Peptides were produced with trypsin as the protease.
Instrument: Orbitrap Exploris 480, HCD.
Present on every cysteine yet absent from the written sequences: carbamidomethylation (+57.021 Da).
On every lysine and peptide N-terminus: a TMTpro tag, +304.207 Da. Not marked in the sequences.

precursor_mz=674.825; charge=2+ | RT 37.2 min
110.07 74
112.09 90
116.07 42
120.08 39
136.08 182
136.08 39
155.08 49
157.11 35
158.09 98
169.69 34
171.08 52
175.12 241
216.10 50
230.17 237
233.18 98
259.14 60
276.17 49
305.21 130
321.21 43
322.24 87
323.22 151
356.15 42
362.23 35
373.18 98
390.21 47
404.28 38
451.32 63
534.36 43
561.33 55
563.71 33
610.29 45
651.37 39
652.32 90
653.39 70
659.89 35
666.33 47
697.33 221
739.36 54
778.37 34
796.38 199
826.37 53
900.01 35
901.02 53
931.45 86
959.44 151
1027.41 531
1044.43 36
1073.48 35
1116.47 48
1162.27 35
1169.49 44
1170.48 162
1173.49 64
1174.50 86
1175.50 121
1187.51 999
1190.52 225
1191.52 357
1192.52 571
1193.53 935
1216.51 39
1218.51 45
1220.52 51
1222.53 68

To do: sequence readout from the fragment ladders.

Precursor (2+) at m/z 674.825: neutral mass 1347.635 Da.

y ladder from the C-terminus, baseline water + proton = 19.018:
y1 175.12: +156.10 = R
y2 276.17: +101.05 = T
y3 390.21: +114.04 = N
y5 610.29: +220.08 = tentatively G + Y, order unknown
y6 697.33: +87.04 = S
y7 826.37: +129.04 = E
Subtracting the last y ion from MH+: 522.27 = tentatively A + M(+15.99), or M + S, after taking off the terminal +304.21, order unknown

b ions read from the N-terminal end; the starting point is a proton (1.007):
b ion 652.32: +651.31 = an unassigned stretch
b ion 739.36: +87.04 = S
b ion 796.38: +57.02 = G
b ion 959.44: +163.06 = Y
b ion 1073.48: +114.04 = N
Beyond the last b ion, up to the whole peptide (MH+, less water): 257.15 = tentatively R + T, order unknown

That gives [522.27 Da]ESGYNTR; these steps do not settle the rest.

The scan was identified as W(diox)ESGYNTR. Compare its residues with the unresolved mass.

- (tmtpro)-W(diox): calculated 522.276, observed 522.27
Whole peptide: calculated 1347.638 Da, measured 1347.635.

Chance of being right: 90%
Peak identities: {"175.12": "y1", "276.17": "y2", "390.21": "y3", "610.29": "y5", "697.33": "y6", "826.37": "y7", "652.32": "b2", "739.36": "b3", "796.38": "b4", "959.44": "b5", "1073.48": "b6", "157.11": "y1-H2O", "158.09": "y1-NH3", "259.14": "y2-NH3", "373.18": "y3-NH3", "778.37": "b4-H2O", "931.45": "a5", "112.09": "Imm-R-NH3", "136.08": "Imm-Y", "305.21": "intact tag"}